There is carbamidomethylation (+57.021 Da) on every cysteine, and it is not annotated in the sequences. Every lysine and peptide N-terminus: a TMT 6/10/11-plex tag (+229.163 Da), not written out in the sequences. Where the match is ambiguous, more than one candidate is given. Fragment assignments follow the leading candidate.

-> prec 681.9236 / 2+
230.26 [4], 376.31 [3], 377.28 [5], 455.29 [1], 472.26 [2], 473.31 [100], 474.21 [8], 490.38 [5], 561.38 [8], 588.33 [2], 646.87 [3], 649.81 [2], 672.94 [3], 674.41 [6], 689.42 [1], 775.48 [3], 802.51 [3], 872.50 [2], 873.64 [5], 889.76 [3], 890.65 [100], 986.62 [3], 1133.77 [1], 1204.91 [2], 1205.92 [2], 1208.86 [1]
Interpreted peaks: 376.31 = y1; 473.31 = y2; 588.33 = y3; 689.42 = y4; 802.51 = y5; 873.64 = y6; 986.62 = y7; 377.28 = b1; 490.38 = b2; 561.38 = b3; 674.41 = b4; 775.48 = b5; 890.65 = b6; 455.29 = y2-H2O; 472.26 = b2-H2O; 872.50 = b6-H2O; 672.94 = precursor-H2O++; 474.21 = y2 M+1
Sequence: FLALTDPK
Est. probability: 99%
Modifications: only the fixed ones | Precursor error: +0.2 ppm | Backbone bonds with an ion: 7 of 7 | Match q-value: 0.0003 | From protein: Endoplasmin (PAPYR_2601, A0ABQ8UPP2) | Residues: 69-76 | Neutral mass: 1361.833 Da | Residues the ladder does not order: none

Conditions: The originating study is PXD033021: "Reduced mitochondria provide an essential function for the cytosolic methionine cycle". The sample analysed here came from Paratrimastix pyriformis. Sample conditions: material: cells; tmt channels: differential centrifugation subcellular fractions (LOPIT). Enzyme: trypsin. Peptides were fragmented with CID and the spectra were recorded on Orbitrap Fusion. Expect fragment mass errors of up to 0.5 m/z.